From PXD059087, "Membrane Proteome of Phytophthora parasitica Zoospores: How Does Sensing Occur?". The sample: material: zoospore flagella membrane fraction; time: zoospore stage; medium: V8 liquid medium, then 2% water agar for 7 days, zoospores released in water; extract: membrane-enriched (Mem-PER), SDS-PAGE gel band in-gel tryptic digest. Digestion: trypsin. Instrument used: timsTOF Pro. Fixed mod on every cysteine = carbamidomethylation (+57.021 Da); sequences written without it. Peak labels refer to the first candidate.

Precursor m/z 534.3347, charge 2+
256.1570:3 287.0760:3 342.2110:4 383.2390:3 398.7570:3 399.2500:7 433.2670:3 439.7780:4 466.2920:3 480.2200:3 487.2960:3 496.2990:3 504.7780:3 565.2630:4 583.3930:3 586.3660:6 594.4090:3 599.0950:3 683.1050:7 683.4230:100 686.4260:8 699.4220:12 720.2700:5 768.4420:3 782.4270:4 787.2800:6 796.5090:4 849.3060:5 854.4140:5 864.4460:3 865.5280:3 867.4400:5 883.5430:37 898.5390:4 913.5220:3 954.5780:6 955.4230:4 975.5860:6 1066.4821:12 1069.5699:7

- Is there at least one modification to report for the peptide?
  No, none to report.

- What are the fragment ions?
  [(487.30, "y4"), (586.37, "y5"), (683.42, "y6"), (342.21, "y6^2"), (796.51, "y7"), (398.76, "y7^2"), (883.54, "y8"), (954.58, "y9"), (865.53, "y8-18"), (433.27, "y8-18^2")]

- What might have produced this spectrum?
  {"IASLPVQIAR": 0.99}